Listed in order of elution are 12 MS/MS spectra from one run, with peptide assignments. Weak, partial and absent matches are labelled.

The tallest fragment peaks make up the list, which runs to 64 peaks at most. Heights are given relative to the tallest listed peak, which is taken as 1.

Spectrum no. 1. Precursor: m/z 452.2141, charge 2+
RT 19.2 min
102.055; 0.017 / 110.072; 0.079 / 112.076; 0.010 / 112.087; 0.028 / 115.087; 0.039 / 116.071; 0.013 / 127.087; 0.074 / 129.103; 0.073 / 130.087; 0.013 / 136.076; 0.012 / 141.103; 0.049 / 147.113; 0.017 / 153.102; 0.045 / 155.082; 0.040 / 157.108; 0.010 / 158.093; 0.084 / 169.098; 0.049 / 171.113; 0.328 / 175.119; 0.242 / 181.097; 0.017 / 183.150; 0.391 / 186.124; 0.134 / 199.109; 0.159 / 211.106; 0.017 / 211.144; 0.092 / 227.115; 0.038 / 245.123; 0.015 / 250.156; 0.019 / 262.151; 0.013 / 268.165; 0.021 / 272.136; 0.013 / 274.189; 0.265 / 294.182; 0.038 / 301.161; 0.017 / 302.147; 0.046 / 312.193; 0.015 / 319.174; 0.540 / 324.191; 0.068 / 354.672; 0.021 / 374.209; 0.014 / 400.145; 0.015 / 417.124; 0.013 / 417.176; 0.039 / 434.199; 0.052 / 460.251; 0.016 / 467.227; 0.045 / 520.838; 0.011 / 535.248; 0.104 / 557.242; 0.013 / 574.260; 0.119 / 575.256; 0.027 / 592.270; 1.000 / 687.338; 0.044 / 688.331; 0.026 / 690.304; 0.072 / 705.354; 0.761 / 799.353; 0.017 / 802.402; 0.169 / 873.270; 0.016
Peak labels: immonium R-NH3 112.087, y1-H2O 157.108, y1-NH3 158.093, y1 175.119, a2 186.124, y2 274.189, y4 460.251, y6 690.304
Sequence: NVDDADVR, 65%; alternatively anything else, 35%
Observed mass: 902.414 Da

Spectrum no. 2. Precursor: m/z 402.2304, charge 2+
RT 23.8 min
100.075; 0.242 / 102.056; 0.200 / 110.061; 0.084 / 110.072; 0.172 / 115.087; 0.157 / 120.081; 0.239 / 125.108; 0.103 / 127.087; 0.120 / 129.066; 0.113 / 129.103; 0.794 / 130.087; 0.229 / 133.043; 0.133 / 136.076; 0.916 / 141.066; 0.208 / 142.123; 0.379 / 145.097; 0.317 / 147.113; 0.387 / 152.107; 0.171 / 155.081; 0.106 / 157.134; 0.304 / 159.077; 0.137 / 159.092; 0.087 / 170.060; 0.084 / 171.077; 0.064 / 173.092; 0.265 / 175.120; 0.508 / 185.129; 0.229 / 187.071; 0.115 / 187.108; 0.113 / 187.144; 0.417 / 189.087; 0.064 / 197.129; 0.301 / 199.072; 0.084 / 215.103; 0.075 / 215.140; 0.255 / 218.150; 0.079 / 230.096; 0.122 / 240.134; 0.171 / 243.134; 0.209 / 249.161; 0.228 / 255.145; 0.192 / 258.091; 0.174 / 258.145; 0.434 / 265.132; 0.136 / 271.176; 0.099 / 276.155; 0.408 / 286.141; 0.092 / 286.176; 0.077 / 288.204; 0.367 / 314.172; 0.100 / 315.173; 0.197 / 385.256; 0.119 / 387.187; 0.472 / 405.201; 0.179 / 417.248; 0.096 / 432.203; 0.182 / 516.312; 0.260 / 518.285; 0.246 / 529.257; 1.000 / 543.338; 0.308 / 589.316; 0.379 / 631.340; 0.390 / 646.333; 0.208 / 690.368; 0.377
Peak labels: immonium E 102.056, y1-H2O 129.103, y1-NH3 130.087, y1 147.113, a2 187.144, b2-H2O 197.129, b2 215.140, y2-H2O 258.145, y2 276.155, b3 286.176, internal-ALE 314.172, y3-H2O 387.187, y3 405.201, y4 518.285, y5 589.316, y6 690.368
Sequence: LTALEEK, 95%
Chemical formula: C35H62N8O13
Precursor mass error: +3.2 ppm
Observed mass: 802.446 Da

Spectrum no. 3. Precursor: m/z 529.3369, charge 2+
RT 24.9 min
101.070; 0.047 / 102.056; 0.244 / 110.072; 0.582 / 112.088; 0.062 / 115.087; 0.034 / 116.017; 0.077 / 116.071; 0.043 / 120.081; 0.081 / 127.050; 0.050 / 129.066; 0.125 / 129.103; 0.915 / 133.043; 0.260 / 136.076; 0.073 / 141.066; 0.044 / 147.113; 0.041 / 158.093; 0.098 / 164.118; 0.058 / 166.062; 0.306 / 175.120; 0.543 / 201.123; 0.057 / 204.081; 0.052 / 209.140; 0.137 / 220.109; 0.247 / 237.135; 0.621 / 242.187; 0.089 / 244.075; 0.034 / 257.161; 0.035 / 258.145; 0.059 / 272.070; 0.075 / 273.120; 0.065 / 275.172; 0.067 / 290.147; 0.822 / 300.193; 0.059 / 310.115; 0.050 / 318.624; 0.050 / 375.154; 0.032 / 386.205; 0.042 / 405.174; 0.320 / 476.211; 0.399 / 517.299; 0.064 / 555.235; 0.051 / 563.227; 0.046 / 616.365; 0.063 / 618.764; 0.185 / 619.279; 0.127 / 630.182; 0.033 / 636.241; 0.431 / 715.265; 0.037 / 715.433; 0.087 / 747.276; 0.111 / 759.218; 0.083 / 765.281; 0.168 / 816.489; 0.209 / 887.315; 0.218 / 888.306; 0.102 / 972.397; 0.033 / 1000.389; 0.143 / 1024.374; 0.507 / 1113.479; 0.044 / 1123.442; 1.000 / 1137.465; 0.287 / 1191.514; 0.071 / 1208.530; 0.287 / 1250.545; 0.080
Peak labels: immonium Q 101.070, immonium E 102.056, y1-H2O 129.103, y1 147.113, b2 242.187, y2-H2O 257.161, y2-NH3 258.145, y2 275.172, y3-H2O 386.205, y4 517.299, y5 616.365, y6 715.433, y7 816.489
Sequence: LKTVVLEQK, 90%
Chemical formula: C48H88N12O14
Precursor mass error: +4.7 ppm
Observed mass: 1056.659 Da
Apparently also in the isolation window: VHKEC[+57.0215]C[+57.0215]HGDLLEC[+57.0215]ADDR (4+), giving y1 175.120, b2 237.135, y2 290.147, y3 405.174, y4 476.211, y5 636.241, y6 765.281, b9 1123.442

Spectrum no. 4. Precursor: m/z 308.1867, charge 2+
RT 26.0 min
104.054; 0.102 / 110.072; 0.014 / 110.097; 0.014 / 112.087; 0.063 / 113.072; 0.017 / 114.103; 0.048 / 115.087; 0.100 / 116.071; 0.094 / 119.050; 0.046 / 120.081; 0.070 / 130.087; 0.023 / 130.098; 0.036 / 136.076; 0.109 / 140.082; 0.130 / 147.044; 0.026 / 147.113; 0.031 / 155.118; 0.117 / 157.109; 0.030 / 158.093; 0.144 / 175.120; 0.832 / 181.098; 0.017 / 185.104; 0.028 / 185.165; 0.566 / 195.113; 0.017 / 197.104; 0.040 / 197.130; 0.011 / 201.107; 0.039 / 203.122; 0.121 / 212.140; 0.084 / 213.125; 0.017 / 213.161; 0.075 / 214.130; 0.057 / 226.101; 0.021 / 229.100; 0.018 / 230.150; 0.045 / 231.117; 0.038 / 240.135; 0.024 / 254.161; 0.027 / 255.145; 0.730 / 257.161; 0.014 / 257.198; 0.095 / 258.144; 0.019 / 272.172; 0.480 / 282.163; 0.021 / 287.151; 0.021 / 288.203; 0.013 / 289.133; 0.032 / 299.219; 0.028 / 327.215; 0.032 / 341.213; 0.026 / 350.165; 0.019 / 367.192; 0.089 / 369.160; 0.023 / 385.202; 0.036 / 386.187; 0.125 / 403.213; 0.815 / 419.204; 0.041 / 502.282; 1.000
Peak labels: none made
Sequence: unassigned
Observed mass: 614.359 Da

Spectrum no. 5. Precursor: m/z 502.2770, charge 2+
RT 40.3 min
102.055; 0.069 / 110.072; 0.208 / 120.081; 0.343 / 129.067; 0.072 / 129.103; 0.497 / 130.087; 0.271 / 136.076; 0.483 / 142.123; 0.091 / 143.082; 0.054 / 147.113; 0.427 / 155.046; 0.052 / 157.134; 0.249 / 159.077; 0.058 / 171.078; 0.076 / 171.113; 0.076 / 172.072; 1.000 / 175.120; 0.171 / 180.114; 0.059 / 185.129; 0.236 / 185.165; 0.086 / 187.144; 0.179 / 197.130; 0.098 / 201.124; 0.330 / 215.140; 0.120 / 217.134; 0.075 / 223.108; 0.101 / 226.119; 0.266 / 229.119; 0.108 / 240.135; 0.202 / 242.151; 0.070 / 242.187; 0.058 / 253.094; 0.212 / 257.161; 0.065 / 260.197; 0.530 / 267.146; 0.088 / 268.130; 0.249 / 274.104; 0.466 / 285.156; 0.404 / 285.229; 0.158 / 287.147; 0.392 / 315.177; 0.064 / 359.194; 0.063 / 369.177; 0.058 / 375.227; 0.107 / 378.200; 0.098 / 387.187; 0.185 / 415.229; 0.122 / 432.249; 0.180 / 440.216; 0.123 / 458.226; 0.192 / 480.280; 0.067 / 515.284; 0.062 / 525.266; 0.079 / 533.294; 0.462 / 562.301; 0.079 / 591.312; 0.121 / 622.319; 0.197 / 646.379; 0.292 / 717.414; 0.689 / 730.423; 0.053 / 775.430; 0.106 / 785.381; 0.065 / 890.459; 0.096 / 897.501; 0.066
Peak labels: immonium E 102.055, y1-H2O 129.103, y1-NH3 130.087, y1 147.113, a2 201.124, b2 229.119, y3-NH3 415.229, y3 432.249, y4-H2O 515.284, y4 533.294, y5 646.379, y6 775.430, y7 890.459
Sequence: IDEITREK, 95%
Chemical formula: C42H74N12O16
Precursor mass error: +4.9 ppm
Observed mass: 1002.539 Da

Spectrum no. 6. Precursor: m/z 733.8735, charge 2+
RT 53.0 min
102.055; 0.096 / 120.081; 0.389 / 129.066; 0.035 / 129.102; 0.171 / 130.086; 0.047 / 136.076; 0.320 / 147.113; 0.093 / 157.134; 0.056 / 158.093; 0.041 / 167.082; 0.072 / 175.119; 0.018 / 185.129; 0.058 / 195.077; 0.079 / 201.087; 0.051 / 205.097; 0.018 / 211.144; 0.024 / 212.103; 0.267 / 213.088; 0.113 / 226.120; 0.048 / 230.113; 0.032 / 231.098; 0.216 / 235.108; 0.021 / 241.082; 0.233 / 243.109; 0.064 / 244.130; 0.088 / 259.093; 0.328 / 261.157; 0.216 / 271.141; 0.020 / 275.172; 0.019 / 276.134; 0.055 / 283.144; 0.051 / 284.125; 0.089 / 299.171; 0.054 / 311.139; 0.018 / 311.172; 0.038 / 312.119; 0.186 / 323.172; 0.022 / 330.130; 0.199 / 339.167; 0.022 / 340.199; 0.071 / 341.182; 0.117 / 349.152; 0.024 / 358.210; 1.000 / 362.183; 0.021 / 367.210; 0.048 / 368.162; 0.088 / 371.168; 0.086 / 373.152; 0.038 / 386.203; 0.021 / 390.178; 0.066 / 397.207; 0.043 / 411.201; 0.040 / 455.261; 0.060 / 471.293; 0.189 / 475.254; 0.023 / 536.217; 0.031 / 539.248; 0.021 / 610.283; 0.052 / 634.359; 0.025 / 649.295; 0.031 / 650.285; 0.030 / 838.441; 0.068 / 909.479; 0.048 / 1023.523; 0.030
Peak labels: none made
Sequence: none found
Observed mass: 1465.732 Da
Seems to contain ions of: EEALNAGFYLPNK (2+), giving y1 147.113, b2 259.093, y2 261.157, b3 330.130, y3 358.210, y4 471.293, y5 634.359, y7 838.441, y8 909.479, y9 1023.523

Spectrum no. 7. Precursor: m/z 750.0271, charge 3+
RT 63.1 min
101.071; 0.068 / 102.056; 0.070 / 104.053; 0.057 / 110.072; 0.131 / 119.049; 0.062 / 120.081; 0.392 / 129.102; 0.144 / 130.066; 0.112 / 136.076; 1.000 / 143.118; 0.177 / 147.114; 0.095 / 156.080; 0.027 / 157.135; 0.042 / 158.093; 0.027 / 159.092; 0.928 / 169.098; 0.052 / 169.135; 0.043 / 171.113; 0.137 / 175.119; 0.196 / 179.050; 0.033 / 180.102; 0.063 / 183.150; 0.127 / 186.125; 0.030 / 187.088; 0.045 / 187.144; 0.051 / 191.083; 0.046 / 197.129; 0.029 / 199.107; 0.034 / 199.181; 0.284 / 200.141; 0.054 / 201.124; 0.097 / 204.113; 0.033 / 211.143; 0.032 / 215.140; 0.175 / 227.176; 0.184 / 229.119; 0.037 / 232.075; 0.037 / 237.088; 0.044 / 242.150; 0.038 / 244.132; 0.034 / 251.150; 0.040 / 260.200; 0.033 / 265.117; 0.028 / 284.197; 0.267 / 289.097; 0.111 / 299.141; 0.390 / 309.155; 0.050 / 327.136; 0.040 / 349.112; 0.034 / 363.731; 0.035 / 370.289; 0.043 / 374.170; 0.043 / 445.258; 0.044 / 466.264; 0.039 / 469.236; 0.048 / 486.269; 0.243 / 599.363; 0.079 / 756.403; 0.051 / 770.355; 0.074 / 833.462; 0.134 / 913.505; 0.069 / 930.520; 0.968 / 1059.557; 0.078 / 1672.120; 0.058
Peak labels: immonium Q 101.071, immonium E 102.056, immonium H 110.072, immonium F 120.081, immonium Y 136.076, y1-NH3 158.093, immonium W 159.092, internal-PV-CO 169.135, y1 175.119, internal-LP-CO 183.150, internal-PV 197.129, internal-LP 211.143, internal-C[+57.0215]A 232.075, internal-IQ 242.150, internal-HL 251.150, internal-C[+57.0215]AG 289.097, a2 299.141, b2 327.136, internal-PPHL 445.258, y4-NH3 469.236, y4 486.269, y7 833.462, y8 930.520, y9 1059.557
Sequence: YYWC[+57.0215]AGFIQEPPHLPVDR, 80%; alternatively anything else, 20%
Observed mass: 2247.059 Da

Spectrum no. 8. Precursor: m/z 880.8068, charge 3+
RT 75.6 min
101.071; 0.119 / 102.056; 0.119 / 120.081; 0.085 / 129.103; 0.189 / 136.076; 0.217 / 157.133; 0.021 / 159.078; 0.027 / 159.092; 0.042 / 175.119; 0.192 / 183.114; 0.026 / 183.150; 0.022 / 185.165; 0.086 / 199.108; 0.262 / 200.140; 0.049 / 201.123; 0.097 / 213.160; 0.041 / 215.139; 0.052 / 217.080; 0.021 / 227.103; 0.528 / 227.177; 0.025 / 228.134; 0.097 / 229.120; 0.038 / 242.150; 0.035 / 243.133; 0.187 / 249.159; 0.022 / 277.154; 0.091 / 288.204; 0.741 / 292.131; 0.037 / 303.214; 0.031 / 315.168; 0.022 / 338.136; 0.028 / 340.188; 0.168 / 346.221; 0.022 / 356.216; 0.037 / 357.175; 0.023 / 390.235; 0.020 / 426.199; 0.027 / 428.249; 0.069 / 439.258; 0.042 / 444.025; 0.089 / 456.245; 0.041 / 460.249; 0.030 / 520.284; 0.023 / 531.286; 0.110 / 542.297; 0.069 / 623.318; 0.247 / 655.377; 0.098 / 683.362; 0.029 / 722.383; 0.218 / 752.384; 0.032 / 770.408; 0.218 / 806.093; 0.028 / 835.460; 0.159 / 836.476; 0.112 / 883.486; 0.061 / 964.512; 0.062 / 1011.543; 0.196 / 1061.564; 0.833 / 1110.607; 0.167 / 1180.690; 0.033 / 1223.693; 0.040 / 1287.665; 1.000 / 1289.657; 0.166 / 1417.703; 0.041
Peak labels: none made
Sequence: unassigned
Observed mass: 2639.399 Da

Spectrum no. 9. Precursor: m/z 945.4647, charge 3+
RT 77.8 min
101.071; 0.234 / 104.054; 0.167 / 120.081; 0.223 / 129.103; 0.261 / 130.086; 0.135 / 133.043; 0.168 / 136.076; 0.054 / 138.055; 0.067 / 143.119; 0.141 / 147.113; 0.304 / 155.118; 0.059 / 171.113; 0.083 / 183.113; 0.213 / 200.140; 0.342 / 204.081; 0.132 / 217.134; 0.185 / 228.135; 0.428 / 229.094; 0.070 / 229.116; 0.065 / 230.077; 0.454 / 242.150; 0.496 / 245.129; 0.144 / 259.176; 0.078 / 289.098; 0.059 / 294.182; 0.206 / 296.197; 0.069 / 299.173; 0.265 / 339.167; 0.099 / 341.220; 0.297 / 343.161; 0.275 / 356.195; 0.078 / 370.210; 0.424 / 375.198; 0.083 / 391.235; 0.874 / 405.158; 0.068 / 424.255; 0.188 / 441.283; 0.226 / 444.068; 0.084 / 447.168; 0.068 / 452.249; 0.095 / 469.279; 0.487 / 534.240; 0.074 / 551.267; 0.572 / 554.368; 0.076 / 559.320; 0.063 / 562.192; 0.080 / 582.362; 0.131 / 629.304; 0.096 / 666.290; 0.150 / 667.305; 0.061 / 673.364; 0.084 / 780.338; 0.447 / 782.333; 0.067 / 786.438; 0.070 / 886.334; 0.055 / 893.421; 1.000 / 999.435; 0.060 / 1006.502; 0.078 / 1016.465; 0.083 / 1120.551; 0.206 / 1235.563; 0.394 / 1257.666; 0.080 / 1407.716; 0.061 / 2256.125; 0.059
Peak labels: none made
Sequence: none found
Observed mass: 2833.372 Da
Seems to contain ions of: AGIQVIC[+57.0215]AGGTDLNNLDNILNDC[+57.0215]PFK (3+), giving y1 147.113, b3 242.150, y2 294.182, b4 370.210, y3 391.235, b5 469.279, y4 551.267, b6 582.362, y5 666.290, y6 780.338, y7 893.421, y8 1006.502, y9 1120.551

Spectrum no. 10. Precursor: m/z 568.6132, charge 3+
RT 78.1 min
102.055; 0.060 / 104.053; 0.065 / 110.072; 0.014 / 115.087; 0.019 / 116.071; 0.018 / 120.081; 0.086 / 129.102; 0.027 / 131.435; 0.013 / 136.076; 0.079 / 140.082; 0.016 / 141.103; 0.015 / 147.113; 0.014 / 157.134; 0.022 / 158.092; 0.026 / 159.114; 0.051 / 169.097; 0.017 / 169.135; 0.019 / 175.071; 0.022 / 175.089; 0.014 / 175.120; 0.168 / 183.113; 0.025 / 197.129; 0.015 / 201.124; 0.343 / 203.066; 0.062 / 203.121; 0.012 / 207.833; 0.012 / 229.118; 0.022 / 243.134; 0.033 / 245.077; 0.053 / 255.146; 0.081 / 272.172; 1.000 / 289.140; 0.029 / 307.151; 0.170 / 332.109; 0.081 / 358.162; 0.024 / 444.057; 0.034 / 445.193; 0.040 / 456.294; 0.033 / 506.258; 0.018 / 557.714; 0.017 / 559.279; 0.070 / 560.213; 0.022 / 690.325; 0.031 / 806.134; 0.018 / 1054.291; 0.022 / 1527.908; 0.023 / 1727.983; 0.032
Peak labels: immonium E 102.055, immonium M 104.053, y1-NH3 158.092, internal-SD-CO 175.071, y1 175.120, a2 201.124, internal-SD 203.066, b2 229.118, internal-EL 243.134, internal-DE 245.077, y2-NH3 255.146, y2 272.172, internal-SDE 332.109, internal-DEL 358.162, internal-LSDE 445.193, y5 559.279, b5 560.213, y6 690.325
Sequence: DLSDELIEVMATDPR, 80%; alternatively anything else, 20%
Observed mass: 1702.818 Da

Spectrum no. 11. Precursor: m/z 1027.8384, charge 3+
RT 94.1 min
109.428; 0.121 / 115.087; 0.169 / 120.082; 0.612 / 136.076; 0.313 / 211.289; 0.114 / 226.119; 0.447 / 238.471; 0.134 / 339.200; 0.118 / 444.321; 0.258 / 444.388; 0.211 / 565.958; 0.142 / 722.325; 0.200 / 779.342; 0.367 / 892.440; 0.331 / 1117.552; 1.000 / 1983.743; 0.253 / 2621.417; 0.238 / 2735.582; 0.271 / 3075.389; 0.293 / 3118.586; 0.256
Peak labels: immonium F 120.082, immonium Y 136.076, internal-PQ 226.119, internal-LPQ 339.200, y7 722.325, y8 779.342, y9 892.440, y11 1117.552
Sequence: GLDYYTGIVYETFLTDLPQLGSVC[+57.0215]SGGR, 60%; alternatively anything else, 40%
Observed mass: 3080.493 Da

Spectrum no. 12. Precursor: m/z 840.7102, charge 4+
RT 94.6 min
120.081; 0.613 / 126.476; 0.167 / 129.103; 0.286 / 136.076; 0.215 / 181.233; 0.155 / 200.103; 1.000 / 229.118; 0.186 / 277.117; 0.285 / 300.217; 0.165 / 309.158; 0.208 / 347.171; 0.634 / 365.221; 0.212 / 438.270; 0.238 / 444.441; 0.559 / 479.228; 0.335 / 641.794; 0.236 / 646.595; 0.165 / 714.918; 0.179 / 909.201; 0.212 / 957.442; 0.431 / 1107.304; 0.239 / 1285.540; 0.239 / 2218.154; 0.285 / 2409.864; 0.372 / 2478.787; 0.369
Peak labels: none made
Sequence: none found
Observed mass: 3358.812 Da

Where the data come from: Protein cleavage by trypsin. Spectra from Q Exactive.